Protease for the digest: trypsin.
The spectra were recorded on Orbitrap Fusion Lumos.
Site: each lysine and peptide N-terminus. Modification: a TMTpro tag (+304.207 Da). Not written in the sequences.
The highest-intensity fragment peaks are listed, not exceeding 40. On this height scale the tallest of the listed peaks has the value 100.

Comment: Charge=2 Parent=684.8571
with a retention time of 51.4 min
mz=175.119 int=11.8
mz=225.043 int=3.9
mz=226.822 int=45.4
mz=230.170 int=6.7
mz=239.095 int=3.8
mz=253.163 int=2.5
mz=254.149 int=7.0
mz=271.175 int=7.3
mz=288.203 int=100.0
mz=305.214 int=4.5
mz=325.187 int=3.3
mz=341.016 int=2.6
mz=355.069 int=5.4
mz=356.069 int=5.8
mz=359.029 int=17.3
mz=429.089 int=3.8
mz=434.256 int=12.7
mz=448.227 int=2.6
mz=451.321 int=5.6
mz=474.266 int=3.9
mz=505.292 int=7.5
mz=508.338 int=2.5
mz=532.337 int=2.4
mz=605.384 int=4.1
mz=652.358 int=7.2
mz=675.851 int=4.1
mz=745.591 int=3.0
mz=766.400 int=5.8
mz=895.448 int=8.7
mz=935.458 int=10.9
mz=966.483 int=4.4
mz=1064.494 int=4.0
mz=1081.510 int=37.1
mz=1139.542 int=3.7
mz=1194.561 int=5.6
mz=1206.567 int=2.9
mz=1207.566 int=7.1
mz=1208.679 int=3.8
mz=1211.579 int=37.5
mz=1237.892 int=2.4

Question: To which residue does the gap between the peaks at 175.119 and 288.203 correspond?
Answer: Peak-to-peak difference 113.084; matches leucine or isoleucine (L/I), residue mass 113.084.

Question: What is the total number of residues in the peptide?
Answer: 9 residues.

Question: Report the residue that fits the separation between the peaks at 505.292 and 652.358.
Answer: The spacing of 147.066 matches phenylalanine (F), whose residue mass is 147.068.

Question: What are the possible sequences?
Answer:
1) EAFNEADIR (very high, 99%)

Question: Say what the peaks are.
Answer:
- y2, 288.20
- b7, 1081.51
- b1, 434.26
- y1, 175.12
- y8, 935.46
- b5, 895.45
- b2, 505.29
- y2-NH3, 271.18
- b3, 652.36
- b4, 766.40
- tag ion, 305.21
- b6, 966.48
- precursor-H2O^2, 675.85
- y4, 474.27

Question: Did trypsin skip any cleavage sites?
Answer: It has none.

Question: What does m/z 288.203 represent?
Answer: The peak at m/z 288.203 comes from y2, that is, the last 2 residues (IR), charge 1+.